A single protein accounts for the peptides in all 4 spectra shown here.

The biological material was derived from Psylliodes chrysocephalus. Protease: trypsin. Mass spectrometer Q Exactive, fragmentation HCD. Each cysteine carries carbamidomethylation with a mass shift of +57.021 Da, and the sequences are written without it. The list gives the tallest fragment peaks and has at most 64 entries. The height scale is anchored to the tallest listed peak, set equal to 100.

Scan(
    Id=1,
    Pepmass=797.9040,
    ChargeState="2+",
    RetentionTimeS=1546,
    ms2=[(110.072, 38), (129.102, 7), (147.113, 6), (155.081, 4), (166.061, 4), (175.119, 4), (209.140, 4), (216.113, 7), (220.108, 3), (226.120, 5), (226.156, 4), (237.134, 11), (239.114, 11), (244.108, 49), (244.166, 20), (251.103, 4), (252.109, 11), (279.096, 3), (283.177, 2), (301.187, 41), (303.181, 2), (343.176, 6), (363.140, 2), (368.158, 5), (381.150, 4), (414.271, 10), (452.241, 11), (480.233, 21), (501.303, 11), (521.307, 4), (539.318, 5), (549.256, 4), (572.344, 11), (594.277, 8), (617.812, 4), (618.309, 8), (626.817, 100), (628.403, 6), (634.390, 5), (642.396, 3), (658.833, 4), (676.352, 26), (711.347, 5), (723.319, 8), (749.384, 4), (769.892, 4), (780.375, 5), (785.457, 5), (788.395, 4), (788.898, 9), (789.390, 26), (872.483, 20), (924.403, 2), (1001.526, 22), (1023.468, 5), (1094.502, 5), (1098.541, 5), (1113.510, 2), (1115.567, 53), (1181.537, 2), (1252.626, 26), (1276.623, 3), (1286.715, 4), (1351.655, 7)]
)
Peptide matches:
1) GWVHNESNVASIGPK - 0.99
Peak assignments: 147.113 y1 | 244.166 y2 | 301.187 y3 | 414.271 y4 | 501.303 y5 | 572.344 y6 | 785.457 y8 | 872.483 y9 | 1001.526 y10 | 1115.567 y11 | 1252.626 y12 | 626.817 y12^2+ | 676.352 y13^2+ | 244.108 b2 | 343.176 b3 | 480.233 b4 | 594.277 b5 | 723.319 b6 | 924.403 b8 | 1023.468 b9 | 1094.502 b10 | 1181.537 b11 | 129.102 y1-H2O | 226.156 y2-H2O | 283.177 y3-H2O | 1098.541 y11-NH3 | 617.812 y12-H2O^2+ | 618.309 y12-NH3^2+ | 216.113 a2 | 452.241 a4 | 788.898 parent-H2O^2+ | 789.390 parent-NH3^2+ | 155.081 int GP | 209.140 int VH-CO | 237.134 int VH | 252.109 int HN | 363.140 int HNE-H2O | 381.150 int HNE | 110.072 H immonium

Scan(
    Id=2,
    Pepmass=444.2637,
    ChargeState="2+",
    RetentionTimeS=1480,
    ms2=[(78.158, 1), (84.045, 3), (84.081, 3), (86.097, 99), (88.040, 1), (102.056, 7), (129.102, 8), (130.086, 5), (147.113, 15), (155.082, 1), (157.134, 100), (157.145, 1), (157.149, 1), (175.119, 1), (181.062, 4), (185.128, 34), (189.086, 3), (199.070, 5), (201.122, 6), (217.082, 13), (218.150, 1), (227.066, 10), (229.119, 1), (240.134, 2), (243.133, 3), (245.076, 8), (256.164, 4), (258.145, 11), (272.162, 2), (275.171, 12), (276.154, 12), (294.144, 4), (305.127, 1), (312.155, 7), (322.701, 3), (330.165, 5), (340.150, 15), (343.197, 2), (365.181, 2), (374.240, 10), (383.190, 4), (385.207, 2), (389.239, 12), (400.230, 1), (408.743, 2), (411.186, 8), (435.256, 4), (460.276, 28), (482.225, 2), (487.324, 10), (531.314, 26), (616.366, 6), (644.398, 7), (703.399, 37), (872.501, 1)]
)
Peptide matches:
1) ALSEIVGAK - 0.99
Peak assignments: 147.113 y1 | 218.150 y2 | 275.171 y3 | 374.240 y4 | 487.324 y5 | 616.366 y6 | 703.399 y7 | 408.743 y8^2+ | 185.128 b2 | 272.162 b3 | 129.102 y1-H2O | 130.086 y1-NH3 | 201.122 y2-NH3 | 258.145 y3-NH3 | 343.197 y7-H2O^2+ | 400.230 y8-NH3^2+ | 383.190 b4-H2O | 157.134 a2 | 435.256 parent-H2O^2+ | 189.086 int SE-CO | 199.070 int SE-H2O | 217.082 int SE | 243.133 int EI | 312.155 int LSE-H2O | 330.165 int LSE | 84.045 E-H2O immonium | 84.081 K-NH3 immonium | 86.097 L/I immonium | 102.056 E immonium
Likely also present: EDLAALEK/2 at m/z 444.74, with 245.076 b2 | 276.154 y2 | 389.239 y3 | 460.276 y4 | 531.314 y5 | 644.398 y6

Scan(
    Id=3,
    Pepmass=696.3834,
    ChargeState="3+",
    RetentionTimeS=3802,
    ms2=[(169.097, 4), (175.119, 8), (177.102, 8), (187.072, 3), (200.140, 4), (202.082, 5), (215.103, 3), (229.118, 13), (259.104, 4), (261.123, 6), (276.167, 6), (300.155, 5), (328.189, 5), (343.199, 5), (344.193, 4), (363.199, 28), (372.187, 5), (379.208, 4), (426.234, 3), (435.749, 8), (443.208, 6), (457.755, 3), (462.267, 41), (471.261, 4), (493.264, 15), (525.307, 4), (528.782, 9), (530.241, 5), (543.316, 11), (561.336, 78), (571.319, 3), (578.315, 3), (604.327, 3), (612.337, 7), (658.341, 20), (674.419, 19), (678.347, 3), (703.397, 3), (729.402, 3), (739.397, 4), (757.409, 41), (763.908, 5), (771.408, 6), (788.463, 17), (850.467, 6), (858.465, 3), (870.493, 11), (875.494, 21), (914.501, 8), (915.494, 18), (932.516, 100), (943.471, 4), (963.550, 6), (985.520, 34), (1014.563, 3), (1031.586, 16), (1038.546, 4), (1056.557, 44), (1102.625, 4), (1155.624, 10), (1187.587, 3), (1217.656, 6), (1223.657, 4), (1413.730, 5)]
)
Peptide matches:
1) KVDSIDVLDAVGSNIVVSTR - 0.99
Peak assignments: 175.119 y1 | 276.167 y2 | 363.199 y3 | 462.267 y4 | 561.336 y5 | 674.419 y6 | 788.463 y7 | 875.494 y8 | 932.516 y9 | 1031.586 y10 | 1102.625 y11 | 1217.656 y12 | 343.199 b3 | 543.316 b5 | 658.341 b6 | 757.409 b7 | 379.208 b7^2+ | 870.493 b8 | 435.749 b8^2+ | 985.520 b9 | 493.264 b9^2+ | 1056.557 b10 | 528.782 b10^2+ | 1155.624 b11 | 578.315 b11^2+ | 1413.730 b14 | 763.908 b15^2+ | 858.465 y8-NH3 | 914.501 y9-H2O | 915.494 y9-NH3 | 457.755 y9-H2O^2+ | 1014.563 y10-NH3 | 525.307 b5-H2O | 739.397 b7-H2O | 1038.546 b10-H2O | 187.072 int DA | 202.082 int SN | 215.103 int VD | 229.118 int ID | 259.104 int GSN | 300.155 int LDA | 328.189 int IDV | 372.187 int GSNI

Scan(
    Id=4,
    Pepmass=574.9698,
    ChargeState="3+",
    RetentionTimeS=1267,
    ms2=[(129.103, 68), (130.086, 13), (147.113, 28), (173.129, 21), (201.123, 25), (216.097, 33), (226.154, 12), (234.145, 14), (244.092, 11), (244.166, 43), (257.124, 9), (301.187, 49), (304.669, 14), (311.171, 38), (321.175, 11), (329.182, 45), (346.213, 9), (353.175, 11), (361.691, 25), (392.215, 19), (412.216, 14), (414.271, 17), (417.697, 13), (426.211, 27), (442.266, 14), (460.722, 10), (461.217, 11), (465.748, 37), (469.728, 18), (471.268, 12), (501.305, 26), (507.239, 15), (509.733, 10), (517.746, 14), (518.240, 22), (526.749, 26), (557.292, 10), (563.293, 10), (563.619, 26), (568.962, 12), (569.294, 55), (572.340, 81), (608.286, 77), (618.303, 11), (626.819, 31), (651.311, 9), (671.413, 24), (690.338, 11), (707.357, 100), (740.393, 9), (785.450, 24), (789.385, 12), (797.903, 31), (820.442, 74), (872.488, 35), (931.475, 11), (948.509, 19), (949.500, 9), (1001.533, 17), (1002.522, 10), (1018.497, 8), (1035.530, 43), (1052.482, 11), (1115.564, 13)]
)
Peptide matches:
1) KGWVHNESNVASIGPK - 0.99
Peak assignments: 147.113 y1 | 244.166 y2 | 301.187 y3 | 414.271 y4 | 501.305 y5 | 572.340 y6 | 671.413 y7 | 785.450 y8 | 872.488 y9 | 1001.533 y10 | 1115.564 y11 | 626.819 y12^2+ | 797.903 y15^2+ | 471.268 b4 | 304.669 b5^2+ | 361.691 b6^2+ | 426.211 b7^2+ | 469.728 b8^2+ | 1052.482 b9 | 526.749 b9^2+ | 129.103 y1-H2O | 130.086 y1-NH3 | 226.154 y2-H2O | 618.303 y12-NH3^2+ | 789.385 y15-NH3^2+ | 353.175 b6-NH3^2+ | 417.697 b7-NH3^2+ | 460.722 b8-H2O^2+ | 461.217 b8-NH3^2+ | 517.746 b9-H2O^2+ | 518.240 b9-NH3^2+ | 568.962 parent-H2O^3+ | 569.294 parent-NH3^3+ | 173.129 int SI-CO | 201.123 int SI | 216.097 int NE-CO | 244.092 int NE | 329.182 int ASIG

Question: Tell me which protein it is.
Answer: NADH-ubiquinone oxidoreductase 75 kDa subunit, mitochondrial (PSYICH_LOCUS8781, A0A9P0D0V9).

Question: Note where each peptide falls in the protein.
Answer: KVDSIDVLDAVGSNIVVSTR (256-275), KGWVHNESNVASIGPK (428-443), GWVHNESNVASIGPK (429-443), ALSEIVGAK (630-638).

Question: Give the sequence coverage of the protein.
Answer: 45 of its 729 residues (6%).